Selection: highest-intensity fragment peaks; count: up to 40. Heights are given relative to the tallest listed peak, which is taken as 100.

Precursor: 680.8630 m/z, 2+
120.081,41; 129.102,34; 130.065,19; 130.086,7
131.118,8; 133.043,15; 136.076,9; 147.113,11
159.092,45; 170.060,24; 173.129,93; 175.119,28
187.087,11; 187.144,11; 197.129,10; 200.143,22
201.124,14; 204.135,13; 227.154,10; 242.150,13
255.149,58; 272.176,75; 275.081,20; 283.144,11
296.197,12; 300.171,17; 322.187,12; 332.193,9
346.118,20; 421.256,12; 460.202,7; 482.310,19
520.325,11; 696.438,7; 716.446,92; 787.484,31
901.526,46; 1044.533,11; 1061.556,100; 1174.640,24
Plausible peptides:
1. WLC[+57.0215]NAPVVVFR, firm, 99%
Theoretical neutral mass: 1359.7122 Da
Error: -0.5 ppm
Explained intensity: 61%
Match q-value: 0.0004
Ions assigned:
  120.081 imm F
  133.043 imm C(cam)
  159.092 imm W
  175.119 y1
  197.129 int(PV)
  272.176 a2
  275.081 int(C[+57.0215]N)
  296.197 int(PVV)
  300.171 b2
  322.187 y2
  346.118 int(C[+57.0215]NA)
  421.256 y3
  460.202 b3
  520.325 y4
  716.446 y6
  787.484 y7
  901.526 y8
  1044.533 y9-NH3
  1061.556 y9
  1174.640 y10

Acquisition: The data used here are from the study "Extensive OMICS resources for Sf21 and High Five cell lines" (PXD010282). Species in the dataset: Spodoptera frugiperda and Trichoplusia ni. Conditions of this sample: strain: Sf21; material: cells; extract: tryptic peptides, high pH reversed-phase prefractionated; method: MaxQuant Andromeda peak list, HCD FTMS. The digest was prepared with trypsin. Fragments with a clear isotope pattern were recalculated as singly charged ions.